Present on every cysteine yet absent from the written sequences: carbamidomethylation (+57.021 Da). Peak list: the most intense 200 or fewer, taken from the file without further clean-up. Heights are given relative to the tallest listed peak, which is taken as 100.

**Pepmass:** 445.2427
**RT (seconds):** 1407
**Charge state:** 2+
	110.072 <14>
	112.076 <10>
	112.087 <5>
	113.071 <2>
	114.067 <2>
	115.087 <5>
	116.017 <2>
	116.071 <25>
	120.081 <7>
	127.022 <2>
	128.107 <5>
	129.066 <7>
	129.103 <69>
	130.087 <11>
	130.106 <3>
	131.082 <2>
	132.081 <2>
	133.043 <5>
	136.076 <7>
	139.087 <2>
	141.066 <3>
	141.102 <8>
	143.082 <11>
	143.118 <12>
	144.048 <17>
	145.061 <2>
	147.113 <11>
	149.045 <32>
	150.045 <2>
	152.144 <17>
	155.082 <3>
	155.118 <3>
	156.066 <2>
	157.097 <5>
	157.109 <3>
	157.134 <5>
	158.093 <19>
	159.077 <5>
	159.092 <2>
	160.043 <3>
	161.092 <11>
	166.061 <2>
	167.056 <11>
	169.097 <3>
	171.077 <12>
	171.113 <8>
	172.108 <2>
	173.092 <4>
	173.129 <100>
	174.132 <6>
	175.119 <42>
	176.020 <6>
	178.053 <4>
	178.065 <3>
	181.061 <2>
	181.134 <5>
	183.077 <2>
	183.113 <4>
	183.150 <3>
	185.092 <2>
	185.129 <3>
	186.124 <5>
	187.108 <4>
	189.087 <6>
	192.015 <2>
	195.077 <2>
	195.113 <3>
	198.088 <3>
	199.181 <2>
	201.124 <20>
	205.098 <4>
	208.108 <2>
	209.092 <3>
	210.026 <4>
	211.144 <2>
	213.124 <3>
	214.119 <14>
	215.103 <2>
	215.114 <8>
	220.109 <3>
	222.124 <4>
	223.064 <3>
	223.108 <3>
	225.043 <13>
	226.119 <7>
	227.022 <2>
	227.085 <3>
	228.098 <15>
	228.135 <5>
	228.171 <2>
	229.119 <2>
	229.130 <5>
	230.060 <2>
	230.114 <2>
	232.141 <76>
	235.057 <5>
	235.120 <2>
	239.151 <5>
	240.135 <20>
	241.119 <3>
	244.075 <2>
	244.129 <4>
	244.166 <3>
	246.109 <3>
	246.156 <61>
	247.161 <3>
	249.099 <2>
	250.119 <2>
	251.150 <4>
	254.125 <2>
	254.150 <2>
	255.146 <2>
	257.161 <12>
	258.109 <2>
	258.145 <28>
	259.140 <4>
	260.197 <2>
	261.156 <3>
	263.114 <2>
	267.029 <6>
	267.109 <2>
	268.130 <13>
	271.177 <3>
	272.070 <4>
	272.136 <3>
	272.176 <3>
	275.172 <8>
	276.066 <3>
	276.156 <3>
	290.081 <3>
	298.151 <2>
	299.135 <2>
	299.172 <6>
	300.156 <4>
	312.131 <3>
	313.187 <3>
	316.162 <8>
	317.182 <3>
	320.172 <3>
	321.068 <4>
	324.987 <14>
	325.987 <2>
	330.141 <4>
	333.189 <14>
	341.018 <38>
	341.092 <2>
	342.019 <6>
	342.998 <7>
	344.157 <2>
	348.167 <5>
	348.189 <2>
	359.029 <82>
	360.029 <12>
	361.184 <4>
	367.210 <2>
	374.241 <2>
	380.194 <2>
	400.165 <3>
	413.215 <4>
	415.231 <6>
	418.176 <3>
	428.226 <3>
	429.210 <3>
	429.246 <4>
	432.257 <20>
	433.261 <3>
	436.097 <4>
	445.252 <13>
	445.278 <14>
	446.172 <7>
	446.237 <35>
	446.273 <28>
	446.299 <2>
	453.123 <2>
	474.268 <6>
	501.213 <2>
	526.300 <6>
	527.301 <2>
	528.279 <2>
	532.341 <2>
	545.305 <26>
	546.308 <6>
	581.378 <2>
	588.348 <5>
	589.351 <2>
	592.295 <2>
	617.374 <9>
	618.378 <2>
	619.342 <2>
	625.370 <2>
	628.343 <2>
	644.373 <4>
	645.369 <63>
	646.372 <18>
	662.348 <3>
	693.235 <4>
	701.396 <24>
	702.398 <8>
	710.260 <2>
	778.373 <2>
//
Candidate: STGVALDAR - 99%
Chemical formula: C36H64N12O14 | Monoisotopic mass: 888.4665 Da | Precursor mass error: +4.9 ppm | Share of listed intensity explained: 16% | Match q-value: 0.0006 | Protein: Golgi-specific brefeldin A-resistance guanine nucleotide exchange factor 1 (Gbf1, Q6DFZ1) | Protein's organism: Mus musculus
Peak identities: 175.119 [y1]; 246.156 [y2]; 361.184 [y3]; 474.268 [y4]; 545.305 [y5]; 644.373 [y6]; 701.396 [y7]; 189.087 [b2]; 246.109 [b3]; 157.109 [y1-H2O]; 158.093 [y1-NH3]; 229.130 [y2-NH3]; 344.157 [y3-NH3]; 528.279 [y5-NH3]; 171.077 [b2-H2O]; 228.098 [b3-H2O]; 161.092 [a2]; 112.087 [R-NH3 immonium]; 247.161 [y2 M+1]; 546.308 [y5 M+1]; 702.398 [y7 M+1]

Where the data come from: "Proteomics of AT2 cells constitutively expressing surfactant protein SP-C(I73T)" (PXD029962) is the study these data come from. Sample origin: Mus musculus. Conditions of this sample: strain: C57BL/6J; material: isolated lung alveolar type 2 cells; genotype: Sftpc I73T knock-in (I73T/CreERT). Digest: trypsin. Instrument: Q Exactive HF (fragmentation by HCD).